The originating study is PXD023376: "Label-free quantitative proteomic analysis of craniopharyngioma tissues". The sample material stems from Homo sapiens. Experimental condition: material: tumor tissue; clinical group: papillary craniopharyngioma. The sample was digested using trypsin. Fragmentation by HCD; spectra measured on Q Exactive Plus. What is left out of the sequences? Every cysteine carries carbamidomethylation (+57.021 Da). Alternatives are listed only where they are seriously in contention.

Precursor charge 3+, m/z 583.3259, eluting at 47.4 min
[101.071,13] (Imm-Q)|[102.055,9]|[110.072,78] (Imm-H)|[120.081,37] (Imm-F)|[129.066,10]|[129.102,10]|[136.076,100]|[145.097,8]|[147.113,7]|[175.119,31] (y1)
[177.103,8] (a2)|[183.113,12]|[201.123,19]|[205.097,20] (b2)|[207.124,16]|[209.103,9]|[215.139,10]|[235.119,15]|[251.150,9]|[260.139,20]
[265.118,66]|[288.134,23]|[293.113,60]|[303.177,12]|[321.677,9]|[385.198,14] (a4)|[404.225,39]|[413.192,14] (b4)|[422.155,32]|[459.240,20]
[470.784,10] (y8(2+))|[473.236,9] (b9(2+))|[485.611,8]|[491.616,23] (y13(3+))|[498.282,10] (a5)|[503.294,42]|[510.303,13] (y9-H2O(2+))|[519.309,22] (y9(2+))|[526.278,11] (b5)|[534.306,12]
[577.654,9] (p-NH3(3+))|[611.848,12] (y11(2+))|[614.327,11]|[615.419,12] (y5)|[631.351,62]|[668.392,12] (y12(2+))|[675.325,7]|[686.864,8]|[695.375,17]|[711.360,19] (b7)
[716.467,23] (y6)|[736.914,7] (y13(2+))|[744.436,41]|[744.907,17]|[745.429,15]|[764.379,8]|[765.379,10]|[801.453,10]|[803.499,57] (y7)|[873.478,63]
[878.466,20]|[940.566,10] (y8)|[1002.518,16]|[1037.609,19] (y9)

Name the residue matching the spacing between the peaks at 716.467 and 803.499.
Spacing 87.032 -> serine (S), residue mass 87.032.

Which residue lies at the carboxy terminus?
The residue is arginine (R).

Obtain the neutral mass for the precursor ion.
Using (m/z − 1.00728) × 3, the mass is 1746.956 Da.

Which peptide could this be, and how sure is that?
FGAHLGQPHSTTIIIR (99%)